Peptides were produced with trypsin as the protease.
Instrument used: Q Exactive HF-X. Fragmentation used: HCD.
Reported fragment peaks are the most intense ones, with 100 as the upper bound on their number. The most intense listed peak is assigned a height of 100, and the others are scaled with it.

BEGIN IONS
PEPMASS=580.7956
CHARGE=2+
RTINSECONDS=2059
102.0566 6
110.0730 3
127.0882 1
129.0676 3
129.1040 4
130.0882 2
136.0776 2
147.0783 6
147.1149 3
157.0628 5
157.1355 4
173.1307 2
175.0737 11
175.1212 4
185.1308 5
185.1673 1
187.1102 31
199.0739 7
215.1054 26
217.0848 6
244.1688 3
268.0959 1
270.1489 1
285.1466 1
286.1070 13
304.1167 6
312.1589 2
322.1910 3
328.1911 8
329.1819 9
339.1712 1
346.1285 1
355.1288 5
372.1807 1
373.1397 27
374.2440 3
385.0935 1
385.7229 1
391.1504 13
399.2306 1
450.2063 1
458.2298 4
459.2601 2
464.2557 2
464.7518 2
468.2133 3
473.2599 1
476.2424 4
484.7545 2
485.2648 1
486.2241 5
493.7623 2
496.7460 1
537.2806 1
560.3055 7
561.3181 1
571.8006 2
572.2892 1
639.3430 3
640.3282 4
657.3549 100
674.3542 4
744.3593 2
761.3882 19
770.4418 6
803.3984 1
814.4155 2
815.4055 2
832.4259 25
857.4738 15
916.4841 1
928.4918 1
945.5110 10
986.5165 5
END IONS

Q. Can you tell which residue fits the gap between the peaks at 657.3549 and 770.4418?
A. gap=113.0869; residue=leucine or isoleucine (L/I); residue mass=113.0841

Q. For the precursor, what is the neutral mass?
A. Applying (m/z − 1.00728) × 2 yields 1159.577 Da.

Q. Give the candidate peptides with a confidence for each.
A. SSESIPTHFR
Probability correct: 99%

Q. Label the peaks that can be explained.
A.
102.0566	immonium E
110.0730	immonium H
147.0783	a2
157.0628	b2-H2O
175.0737	b2
175.1212	y1
199.0739	int SE-H2O
217.0848	int SE
286.1070	b3-H2O
304.1167	b3
322.1910	y2
329.1819	y5++
373.1397	b4-H2O
385.7229	y6++
391.1504	b4
399.2306	int SIPT
484.7545	y8-H2O++
486.2241	b5-H2O
493.7623	y8++
537.2806	y9++
560.3055	y4
639.3430	y5-H2O
640.3282	y5-NH3
657.3549	y5
770.4418	y6
857.4738	y7
986.5165	y8

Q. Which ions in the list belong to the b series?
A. b2, b3 and b4.

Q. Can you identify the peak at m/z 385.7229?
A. The ion y6++ accounts for m/z 385.7229: the last 6 residues (IPTHFR), charge 2+.

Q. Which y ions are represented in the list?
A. y1, y2, y4, y5, y6, y7, y8 and y9.